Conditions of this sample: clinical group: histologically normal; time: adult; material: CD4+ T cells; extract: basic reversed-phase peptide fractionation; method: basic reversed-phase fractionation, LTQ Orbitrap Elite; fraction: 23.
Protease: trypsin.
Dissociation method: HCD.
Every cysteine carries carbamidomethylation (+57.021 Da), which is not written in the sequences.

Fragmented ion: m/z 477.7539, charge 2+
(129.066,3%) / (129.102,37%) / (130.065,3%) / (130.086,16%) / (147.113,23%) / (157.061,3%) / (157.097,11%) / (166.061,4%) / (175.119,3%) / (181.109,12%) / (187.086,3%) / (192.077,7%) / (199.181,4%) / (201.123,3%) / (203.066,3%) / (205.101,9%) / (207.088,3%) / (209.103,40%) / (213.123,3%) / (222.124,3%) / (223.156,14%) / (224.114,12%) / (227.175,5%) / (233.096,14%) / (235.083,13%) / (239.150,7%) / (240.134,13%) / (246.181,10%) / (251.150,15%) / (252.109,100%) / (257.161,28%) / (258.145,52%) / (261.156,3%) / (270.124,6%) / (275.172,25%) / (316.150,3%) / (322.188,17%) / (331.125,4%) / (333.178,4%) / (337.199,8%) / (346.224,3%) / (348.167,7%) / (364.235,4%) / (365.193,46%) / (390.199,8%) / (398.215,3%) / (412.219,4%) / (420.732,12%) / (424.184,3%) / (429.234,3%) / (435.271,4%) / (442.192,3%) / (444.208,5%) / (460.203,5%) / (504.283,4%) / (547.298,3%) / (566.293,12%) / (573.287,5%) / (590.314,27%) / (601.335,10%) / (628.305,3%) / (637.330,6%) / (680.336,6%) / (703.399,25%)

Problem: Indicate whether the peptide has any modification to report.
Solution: Yes. The peptide carries the following: carbamylation on the N-terminus.

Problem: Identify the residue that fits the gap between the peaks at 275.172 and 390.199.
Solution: Here the gap is 115.027, a match for aspartate (D) with its residue mass of 115.027.

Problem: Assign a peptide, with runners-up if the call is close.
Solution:
1. [Carbamyl]-AHIISDQK (99%)

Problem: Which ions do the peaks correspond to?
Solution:
y1-H2O: 129.102
y1-NH3: 130.086
y1: 147.113
int(II-CO): 199.181
int(IS): 201.123
int(SD): 203.066
int(HI-CO): 223.156
a2: 224.114
int(II): 227.175
int(HI): 251.150
b2: 252.109
y2-H2O: 257.161
y2-NH3: 258.145
y2: 275.172
int(ISD): 316.150
int(SDQ): 331.125
a3: 337.199
int(HII): 364.235
b3: 365.193
y3: 390.199
y7-NH3^2+: 412.219
y7^2+: 420.732
int(IISD): 429.234
int(ISDQ): 444.208
y4-NH3: 460.203
b5-H2O: 547.298
y5-NH3: 573.287
y5: 590.314
b6: 680.336
y6: 703.399